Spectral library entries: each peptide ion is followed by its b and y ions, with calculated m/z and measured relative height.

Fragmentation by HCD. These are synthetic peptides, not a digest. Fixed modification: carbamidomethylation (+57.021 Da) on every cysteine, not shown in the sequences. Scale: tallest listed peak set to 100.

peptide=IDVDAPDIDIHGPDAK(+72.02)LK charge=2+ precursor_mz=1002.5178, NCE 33
147.113 18 y1
229.118 54 b2
260.197 21 y2
328.187 8 b3
443.214 26 b4
460.313 11 y3
514.251 14 b5
531.350 24 y4
583.314 5 y10^2
639.856 7 y11^2
646.377 10 y5
726.330 6 b7
743.430 23 y6
745.896 38 y13^2
781.415 18 y14^2
800.451 100 y7
838.928 8 y15^2
839.415 6 b8
888.462 14 y16^2
937.510 55 y8
954.441 7 b9
1050.594 34 y9
1165.621 25 y10
1204.584 10 b11
1278.705 12 y11
1393.732 7 y12
1490.785 82 y13
1561.822 8 y14

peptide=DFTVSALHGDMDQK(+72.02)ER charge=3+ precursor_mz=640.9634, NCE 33
175.119 52 y1
263.103 39 b2
304.162 5 y2
364.150 7 b3
504.278 6 y3
594.259 73 y9^2
632.336 86 y4
650.801 6 y10^2
686.320 12 y11^2
729.836 52 y12^2
747.363 14 y5
779.370 27 y13^2
829.894 43 y14^2
878.404 24 y6
993.431 15 y7
1050.452 100 y8
1187.511 44 y9
1300.595 7 y10
1458.664 5 y12

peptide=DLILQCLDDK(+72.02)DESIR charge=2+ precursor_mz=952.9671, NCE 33
175.119 24 y1
229.118 100 b2
288.203 6 y2
342.202 68 b3
375.235 13 y3
455.286 9 b4
504.278 28 y4
619.305 20 y5
819.421 34 y6
934.448 32 y7
1049.475 46 y8
1162.559 40 y9

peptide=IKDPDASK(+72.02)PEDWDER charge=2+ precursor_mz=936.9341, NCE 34
175.119 32 y1
242.186 17 b2
304.162 61 y2
357.213 34 b3
419.188 5 y3
569.293 4 b5
605.268 35 y4
720.295 10 y5
758.831 9 y12^2
849.337 5 y6
880.392 11 y14^2
927.478 8 b8
946.390 100 y7
1146.506 17 y8
1233.538 27 y9
1304.575 26 y10
1419.602 10 y11
1516.655 48 y12
1631.682 15 y13

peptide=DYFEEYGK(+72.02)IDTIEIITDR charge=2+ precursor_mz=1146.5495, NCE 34
175.119 70 y1
279.098 66 b2
290.146 11 y2
391.194 43 y3
426.166 29 b3
504.278 44 y4
555.209 18 b4
617.362 39 y5
684.251 13 b5
746.404 33 y6
847.314 4 b6
859.488 18 y7
904.336 4 b7
960.536 62 y8
1075.563 91 y9
1104.452 6 b8
1188.647 92 y10
1388.763 28 y11
1445.785 100 y12
1608.848 50 y13
1737.891 16 y14
1866.933 5 y15

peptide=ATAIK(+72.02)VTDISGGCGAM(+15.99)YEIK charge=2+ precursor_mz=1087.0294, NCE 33
147.113 45 y1
173.092 19 b2
244.129 100 b3
260.197 88 y2
357.213 79 b4
552.303 54 y4
557.329 100 b5
656.398 49 b6
699.338 49 y5
872.472 35 b8
1044.449 30 y9

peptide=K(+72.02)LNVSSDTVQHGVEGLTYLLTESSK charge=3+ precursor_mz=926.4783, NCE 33
147.113 40 y1
234.145 15 y2
314.207 63 b2
321.177 23 y3
428.250 100 b3
450.219 10 y4
527.319 23 b4
551.267 25 y5
664.351 25 y6
719.370 27 b13^2
720.385 20 y13^2
777.435 14 y7
817.425 15 y15^2
917.457 12 b8
940.499 14 y8
981.513 13 y18^2
1041.546 21 y9
1082.542 14 y20^2
1126.058 38 y21^2
1211.652 19 y11
1232.614 51 y23^2
1340.694 22 y12
1496.784 35 y14
1633.843 19 y15

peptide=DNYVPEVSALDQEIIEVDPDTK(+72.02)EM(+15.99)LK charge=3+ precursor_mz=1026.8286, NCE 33
147.113 7 y1
230.077 100 b2
260.197 3 y2
393.140 94 b3
492.209 18 b4
536.275 1 y4
718.304 1 b6
817.373 3 b7
938.466 1 y15^2
1049.518 1 y8
1088.526 1 b10
1331.611 1 b12
1460.654 2 b13

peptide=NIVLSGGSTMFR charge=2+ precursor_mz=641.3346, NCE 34
175.119 18 y1
228.134 82 b2
322.187 3 y2
327.203 42 b3
421.695 1 y8^2
440.287 2 b4
453.228 2 y3
527.319 1 b5
554.276 4 y4
584.313 1 y11^2
641.308 19 y5
698.329 10 y6
755.350 38 y7
842.383 99 y8
955.467 100 y9
1054.535 85 y10
1167.619 1 y11

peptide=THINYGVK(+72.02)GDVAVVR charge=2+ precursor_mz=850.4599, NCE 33
175.119 17 y1
239.114 100 b2
274.187 3 y2
352.198 39 b3
373.256 1 y3
444.293 5 y4
466.241 14 b4
543.361 23 y5
629.304 6 b5
658.388 2 y6
686.326 4 b6
715.410 16 y7
785.394 5 b7
799.936 8 y14^2
915.526 20 y8
985.510 2 b8
1014.594 10 y9
1071.616 46 y10
1157.559 2 b10
1234.679 24 y11
1256.627 2 b11
1348.722 64 y12
1461.806 44 y13

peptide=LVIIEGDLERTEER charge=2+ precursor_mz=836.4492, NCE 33
175.119 61 y1
213.160 97 b2
304.162 100 y2
326.244 55 b3
433.204 5 y3
439.328 7 b4
466.743 91 y7^2
524.257 6 y8^2
534.252 16 y4
552.768 66 y9^2
568.370 6 b5
617.289 6 y10^2
673.831 15 y11^2
690.353 17 y5
730.373 31 y12^2
740.419 7 b7
779.907 5 y13^2
853.503 3 b8
932.480 18 y7
982.546 27 b9
1104.528 14 y9
1138.647 7 b10
1233.571 12 y10
1346.655 28 y11
1368.737 49 b12
1459.739 6 y12
1497.780 25 b13

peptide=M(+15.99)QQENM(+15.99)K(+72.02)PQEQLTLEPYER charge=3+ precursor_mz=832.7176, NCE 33
175.119 22 y1
276.101 17 b2
282.642 2 y4^2
304.162 7 y2
404.160 17 b3
467.225 3 y3
497.702 2 b7^2
533.202 17 b4
564.278 95 y4
647.245 11 b5
674.779 3 b10^2
693.320 39 y5
751.878 6 y12^2
794.281 27 b6
806.404 41 y6
907.452 100 y7
994.397 28 b7
1020.536 48 y8
1148.595 30 y9
1277.637 27 y10
1405.696 5 y11
1502.749 19 y12

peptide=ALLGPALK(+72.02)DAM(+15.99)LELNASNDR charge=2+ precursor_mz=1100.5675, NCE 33
175.119 61 y1
185.128 56 b2
290.146 11 y2
298.213 15 b3
355.234 17 b4
404.189 18 y3
452.287 23 b5
491.221 60 y4
523.324 47 b6
562.258 49 y5
636.408 15 b7
676.301 71 y6
789.385 80 y7
836.524 9 b8
839.409 5 y14^2
918.428 81 y8
923.454 23 y16^2
951.551 4 b9
951.965 10 y17^2
1008.507 6 y18^2
1022.588 4 b10
1031.512 65 y9
1169.623 4 b11
1178.547 38 y10
1249.584 55 y11
1364.611 100 y12
1411.750 4 b13
1564.727 69 y13
1677.811 23 y14
1748.848 7 y15
1845.901 8 y16
1902.923 12 y17

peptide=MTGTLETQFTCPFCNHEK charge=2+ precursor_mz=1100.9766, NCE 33
233.095 21 b2
290.117 6 b3
391.165 14 b4
413.214 19 y3
527.257 24 y4
687.288 24 y5
834.356 7 y6
931.409 100 y7
1091.440 36 y8
1192.487 58 y9
1339.556 48 y10
1467.614 14 y11
1568.662 33 y12
1697.705 25 y13